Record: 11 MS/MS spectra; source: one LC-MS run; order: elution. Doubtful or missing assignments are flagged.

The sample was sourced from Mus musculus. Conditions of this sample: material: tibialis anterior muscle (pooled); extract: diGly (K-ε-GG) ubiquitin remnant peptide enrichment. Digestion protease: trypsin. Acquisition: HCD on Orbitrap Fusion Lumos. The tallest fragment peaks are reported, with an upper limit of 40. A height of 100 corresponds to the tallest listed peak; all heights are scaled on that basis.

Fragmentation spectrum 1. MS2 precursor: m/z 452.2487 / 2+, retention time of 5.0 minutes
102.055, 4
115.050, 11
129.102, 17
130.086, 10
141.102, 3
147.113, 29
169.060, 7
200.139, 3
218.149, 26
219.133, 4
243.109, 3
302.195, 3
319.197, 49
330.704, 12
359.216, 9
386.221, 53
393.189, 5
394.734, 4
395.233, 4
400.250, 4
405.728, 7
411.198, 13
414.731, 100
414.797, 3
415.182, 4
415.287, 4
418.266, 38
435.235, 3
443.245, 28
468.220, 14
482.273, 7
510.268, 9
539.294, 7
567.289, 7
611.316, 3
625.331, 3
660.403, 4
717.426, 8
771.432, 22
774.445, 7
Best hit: EGGK[+114.0429]VTAK
Reliability: 0.99
Neutral mass: 902.483 Da
Annotated peaks: [(102.055, "a1"), (115.050, "internal GG"), (129.102, "y1-18"), (130.086, "y1-17"), (147.113, "y1"), (169.060, "b2-18"), (200.139, "y2-18"), (218.149, "y2"), (319.197, "y3"), (330.704, "y5^2"), (359.216, "y6^2"), (418.266, "y4"), (443.245, "precursor-18^2"), (468.220, "b4-18"), (567.289, "b5-18"), (660.403, "y5"), (717.426, "y6"), (774.445, "y7")]

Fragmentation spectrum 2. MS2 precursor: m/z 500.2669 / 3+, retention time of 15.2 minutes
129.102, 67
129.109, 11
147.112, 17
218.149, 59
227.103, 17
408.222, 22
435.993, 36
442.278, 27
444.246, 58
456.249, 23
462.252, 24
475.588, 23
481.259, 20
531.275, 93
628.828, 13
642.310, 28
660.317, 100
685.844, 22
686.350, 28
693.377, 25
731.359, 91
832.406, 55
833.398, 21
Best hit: KPAQK[+114.0429]TAESPEAK
Reliability: 0.85
Alternatives: K[+114.0429]PAQKTAESPEAK [0.15]
Localization is not certain.
Protein match: Titin (Ttn, A0A5K1VVQ9) | Neutral mass: 1497.779 Da
Annotated peaks, taking the likeliest candidate: [(129.102, "y1-18"), (147.112, "y1"), (218.149, "y2"), (227.103, "internal PE"), (408.222, "b4-17"), (444.246, "y4"), (531.275, "y5"), (642.310, "y6-18"), (660.317, "y6"), (685.844, "y12^2"), (686.350, "y12^2 iso1"), (731.359, "y7"), (832.406, "y8")]

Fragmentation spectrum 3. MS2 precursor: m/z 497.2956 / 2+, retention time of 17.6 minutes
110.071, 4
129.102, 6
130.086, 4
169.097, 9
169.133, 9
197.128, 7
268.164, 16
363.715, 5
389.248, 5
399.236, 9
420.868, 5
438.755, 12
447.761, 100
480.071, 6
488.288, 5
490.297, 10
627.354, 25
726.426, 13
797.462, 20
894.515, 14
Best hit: VPAVHTK[+114.0429]K
Reliability: 0.95
Protein match: Titin (Ttn, A2ASS6) | Protein positions: 10118-10125 | Neutral mass: 992.577 Da
Annotated peaks: [(110.071, "imm H"), (129.102, "y1-18"), (130.086, "y1-17"), (169.097, "internal PA"), (169.133, "a2"), (197.128, "b2"), (268.164, "b3"), (363.715, "y5^2"), (389.248, "y2"), (399.236, "y6^2"), (438.755, "y7-18^2"), (447.761, "y7^2"), (488.288, "precursor-18^2"), (490.297, "y3"), (627.354, "y4"), (726.426, "y5"), (797.462, "y6"), (894.515, "y7")]

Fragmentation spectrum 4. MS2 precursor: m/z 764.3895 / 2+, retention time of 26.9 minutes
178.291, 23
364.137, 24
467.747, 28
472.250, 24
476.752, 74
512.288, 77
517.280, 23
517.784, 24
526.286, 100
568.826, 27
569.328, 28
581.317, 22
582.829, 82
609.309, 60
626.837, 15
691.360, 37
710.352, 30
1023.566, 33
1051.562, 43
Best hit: SREVHTK[+114.0429]VISEE
Reliability: 0.99
Neutral mass: 1526.764 Da
Annotated peaks: [(364.137, "y3"), (467.747, "b7-18^2"), (472.250, "b4"), (476.752, "b7^2"), (517.280, "b8-18^2"), (517.784, "b8-18^2 iso1"), (526.286, "b8^2"), (581.317, "a5"), (582.829, "b9^2"), (609.309, "b5"), (710.352, "b6"), (1023.566, "a8"), (1051.562, "b8")]

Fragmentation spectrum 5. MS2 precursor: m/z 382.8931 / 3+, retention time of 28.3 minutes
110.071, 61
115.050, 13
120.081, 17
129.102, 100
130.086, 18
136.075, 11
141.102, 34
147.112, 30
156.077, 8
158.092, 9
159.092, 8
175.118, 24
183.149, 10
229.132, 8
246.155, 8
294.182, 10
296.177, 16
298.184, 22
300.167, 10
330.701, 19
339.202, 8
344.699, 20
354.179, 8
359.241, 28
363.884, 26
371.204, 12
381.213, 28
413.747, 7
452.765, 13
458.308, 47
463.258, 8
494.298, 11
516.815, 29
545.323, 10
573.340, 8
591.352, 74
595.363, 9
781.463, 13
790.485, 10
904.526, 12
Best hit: K[+114.0429]NAKPLSFK
Reliability: 0.98
Protein match: Peptidyl-prolyl cis-trans isomerase FKBP3 (Fkbp3, Q62446) | Protein positions: 157-165 | Neutral mass: 1145.657 Da
Annotated peaks: [(120.081, "imm F"), (129.102, "y1-18"), (130.086, "y1-17"), (147.112, "y1"), (294.182, "y2"), (296.177, "y5^2"), (381.213, "y3"), (452.765, "y8^2"), (494.298, "y4"), (573.340, "y5-18"), (591.352, "y5"), (790.485, "y7"), (904.526, "y8")]
Likely also present: HKVSVHVLAR [z=3] - y1 175.118, y2 246.155, y3 359.241, y4 458.308, y5 595.363, y7 781.463

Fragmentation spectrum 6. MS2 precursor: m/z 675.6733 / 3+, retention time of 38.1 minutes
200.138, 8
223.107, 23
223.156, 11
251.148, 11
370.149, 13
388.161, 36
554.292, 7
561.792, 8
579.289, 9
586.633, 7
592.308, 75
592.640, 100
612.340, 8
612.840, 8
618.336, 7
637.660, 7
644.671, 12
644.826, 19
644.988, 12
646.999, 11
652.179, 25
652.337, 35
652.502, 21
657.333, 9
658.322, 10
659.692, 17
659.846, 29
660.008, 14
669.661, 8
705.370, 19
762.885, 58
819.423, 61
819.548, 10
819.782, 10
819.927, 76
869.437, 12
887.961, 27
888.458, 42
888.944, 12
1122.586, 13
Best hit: SYHIDADRVVYSTK[+114.0429]EK
Reliability: 0.55
Alternatives: SYHIDADRVVYSTKEK[+114.0429] [0.30]
Localization is not certain.
Protein match: AMP deaminase 1 (Ampd1, Q3V1D3) | Protein positions: 320-335 | Neutral mass: 2023.998 Da
Annotated peaks, taking the likeliest candidate: [(223.107, "a2"), (370.149, "b3-18"), (388.161, "b3"), (592.308, "y14^3"), (592.640, "y14^3 iso1"), (612.340, "y9^2"), (612.840, "y9^2 iso1"), (669.661, "precursor-18^3"), (705.370, "y11^2"), (762.885, "y12^2"), (819.423, "y13^2"), (819.927, "y13^2 iso1"), (869.437, "y6"), (887.961, "y14^2"), (888.458, "y14^2 iso1")]

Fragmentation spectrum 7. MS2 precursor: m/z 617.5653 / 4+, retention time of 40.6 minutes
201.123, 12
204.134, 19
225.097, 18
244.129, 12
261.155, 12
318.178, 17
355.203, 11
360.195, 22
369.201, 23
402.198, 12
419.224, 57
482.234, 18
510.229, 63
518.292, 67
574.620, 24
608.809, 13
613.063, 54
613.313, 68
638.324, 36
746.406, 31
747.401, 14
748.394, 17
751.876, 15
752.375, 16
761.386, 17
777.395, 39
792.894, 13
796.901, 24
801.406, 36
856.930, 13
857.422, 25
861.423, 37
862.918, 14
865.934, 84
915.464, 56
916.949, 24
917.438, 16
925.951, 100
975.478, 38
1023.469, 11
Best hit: HSEGVKVEVVRDGEAEEVVTNGK
Reliability: 0.99
Protein match: Protein-arginine deiminase type-2 (Padi2, Q08642) | Protein positions: 52-74 | Neutral mass: 2466.232 Da
Annotated peaks: [(201.123, "internal VT"), (204.134, "y2"), (225.097, "b2"), (318.178, "y3"), (360.195, "b7-18^2"), (369.201, "b7^2"), (402.198, "y4-17"), (419.224, "y4"), (482.234, "a5"), (510.229, "b5"), (518.292, "y5"), (574.620, "b16^3"), (613.063, "precursor-18^4"), (613.313, "precursor-17^4"), (638.324, "b6"), (746.406, "y7"), (748.394, "y21^3"), (751.876, "y14^2"), (752.375, "b14-18^2"), (761.386, "b14^2"), (777.395, "y22^3"), (792.894, "y15-17^2"), (796.901, "b15^2"), (801.406, "y15^2"), (856.930, "y16-18^2"), (861.423, "b16^2"), (865.934, "y16^2"), (915.464, "y17^2"), (916.949, "b17-18^2"), (917.438, "b17-17^2"), (925.951, "b17^2"), (975.478, "b18^2")]

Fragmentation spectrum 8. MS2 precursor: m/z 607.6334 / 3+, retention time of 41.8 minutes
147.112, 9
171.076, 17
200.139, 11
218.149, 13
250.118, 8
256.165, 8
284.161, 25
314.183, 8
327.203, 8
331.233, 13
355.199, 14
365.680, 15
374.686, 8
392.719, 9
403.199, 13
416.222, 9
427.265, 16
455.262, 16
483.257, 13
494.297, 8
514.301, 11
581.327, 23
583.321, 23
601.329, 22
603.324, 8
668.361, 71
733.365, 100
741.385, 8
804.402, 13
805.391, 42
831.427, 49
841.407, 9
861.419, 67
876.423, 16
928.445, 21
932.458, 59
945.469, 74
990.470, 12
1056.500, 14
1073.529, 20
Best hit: K[+114.0429]ALSSM[+15.9949]GANYSSYLAK
Reliability: 0.99
Protein match: Troponin T, fast skeletal muscle (Tnnt3, Q9QZ47) | Protein positions: 159-174 | Neutral mass: 1819.878 Da
Annotated peaks: [(147.112, "y1"), (200.139, "y2-18"), (218.149, "y2"), (314.183, "b2"), (331.233, "y3"), (365.680, "b6-18^2"), (374.686, "b6^2"), (403.199, "b7^2"), (416.222, "y7^2"), (427.265, "b3"), (494.297, "y4"), (514.301, "b4"), (581.327, "y5"), (583.321, "b5-18"), (601.329, "b5"), (668.361, "y6"), (741.385, "b7-64"), (805.391, "b7"), (831.427, "y7"), (876.423, "b8"), (928.445, "y8-17"), (945.469, "y8"), (990.470, "b9"), (1056.500, "y10-17"), (1073.529, "y10")]

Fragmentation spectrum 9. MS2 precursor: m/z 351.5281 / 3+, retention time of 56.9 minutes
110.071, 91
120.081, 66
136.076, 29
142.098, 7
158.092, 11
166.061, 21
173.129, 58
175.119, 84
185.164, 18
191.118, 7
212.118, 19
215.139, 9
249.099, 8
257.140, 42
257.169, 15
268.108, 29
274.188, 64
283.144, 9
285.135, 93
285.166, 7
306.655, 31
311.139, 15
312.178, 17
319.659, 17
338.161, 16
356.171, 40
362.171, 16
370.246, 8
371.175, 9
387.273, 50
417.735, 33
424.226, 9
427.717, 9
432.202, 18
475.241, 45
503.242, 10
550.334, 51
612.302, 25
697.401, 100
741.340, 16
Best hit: AFHFYLVR
Reliability: 0.99
Protein match: Ecto-ADP-ribosyltransferase 3 (Art3, Q8R2G4) | Protein positions: 137-144 | Neutral mass: 1051.562 Da
Annotated peaks: [(110.071, "imm H"), (120.081, "imm F"), (136.076, "imm Y"), (158.092, "y1-17"), (175.119, "y1"), (191.118, "a2"), (257.140, "internal FH-28"), (274.188, "y2"), (283.144, "internal FY-28"), (285.135, "internal FH"), (311.139, "internal FY"), (338.161, "b3-18"), (356.171, "b3"), (370.246, "y3-17"), (387.273, "y3"), (417.735, "y6^2"), (424.226, "internal FYL"), (432.202, "internal FHF"), (503.242, "b4"), (550.334, "y4"), (697.401, "y5")]

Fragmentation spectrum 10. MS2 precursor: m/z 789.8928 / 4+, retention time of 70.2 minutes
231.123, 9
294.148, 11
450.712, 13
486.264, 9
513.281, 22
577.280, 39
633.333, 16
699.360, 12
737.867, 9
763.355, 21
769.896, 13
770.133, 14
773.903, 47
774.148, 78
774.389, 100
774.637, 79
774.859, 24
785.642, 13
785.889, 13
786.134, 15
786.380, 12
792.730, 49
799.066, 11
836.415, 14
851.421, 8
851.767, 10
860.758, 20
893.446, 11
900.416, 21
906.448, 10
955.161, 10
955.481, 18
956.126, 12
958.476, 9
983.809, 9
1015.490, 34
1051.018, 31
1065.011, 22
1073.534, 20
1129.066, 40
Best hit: RESIFC[+57.0215]IQYNVRAFMNVKHWPWM[+15.9949]K
Reliability: 0.90
Neutral mass: 3155.542 Da
Annotated peaks: [(294.148, "y2"), (450.712, "y6^2"), (486.264, "b4"), (513.281, "y4-64"), (577.280, "y4"), (633.333, "b5"), (699.360, "y5-64"), (763.355, "y5"), (785.642, "precursor-17^4"), (785.889, "precursor-17^4 iso1"), (786.134, "precursor-17^4 iso2"), (786.380, "precursor-17^4 iso3"), (836.415, "y6-64"), (860.758, "b20^3"), (900.416, "y6"), (906.448, "b7"), (958.476, "b15^2"), (1015.490, "b16^2"), (1065.011, "b17^2"), (1129.066, "b18^2")]

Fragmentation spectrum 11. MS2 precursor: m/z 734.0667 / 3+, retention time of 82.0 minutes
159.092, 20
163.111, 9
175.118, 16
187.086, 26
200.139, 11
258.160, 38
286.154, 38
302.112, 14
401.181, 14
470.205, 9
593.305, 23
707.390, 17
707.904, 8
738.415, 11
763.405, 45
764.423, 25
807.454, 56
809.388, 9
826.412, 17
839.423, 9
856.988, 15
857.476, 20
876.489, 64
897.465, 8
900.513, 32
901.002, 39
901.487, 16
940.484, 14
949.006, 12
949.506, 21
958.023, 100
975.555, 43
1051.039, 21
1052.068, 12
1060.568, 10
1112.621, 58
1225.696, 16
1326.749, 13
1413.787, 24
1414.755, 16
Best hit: VWDSVSLSTLHVLGLGVFDR
Reliability: 0.99
Protein match: Echinoderm microtubule-associated protein-like 2 (Eml2, Q7TNG5) | Protein positions: 141-160 | Neutral mass: 2199.178 Da
Annotated peaks: [(159.092, "imm W"), (175.118, "y1"), (258.160, "a2"), (286.154, "b2"), (302.112, "internal WD"), (401.181, "b3"), (470.205, "b4-18"), (593.305, "y5"), (707.390, "y13^2"), (763.405, "y7"), (807.454, "y15^2"), (856.988, "y16^2"), (876.489, "y8"), (900.513, "y17^2"), (949.006, "y18-18^2"), (949.506, "y18-17^2"), (958.023, "y18^2"), (975.555, "y9"), (1051.039, "y19^2"), (1112.621, "y10"), (1225.696, "y11"), (1326.749, "y12"), (1413.787, "y13")]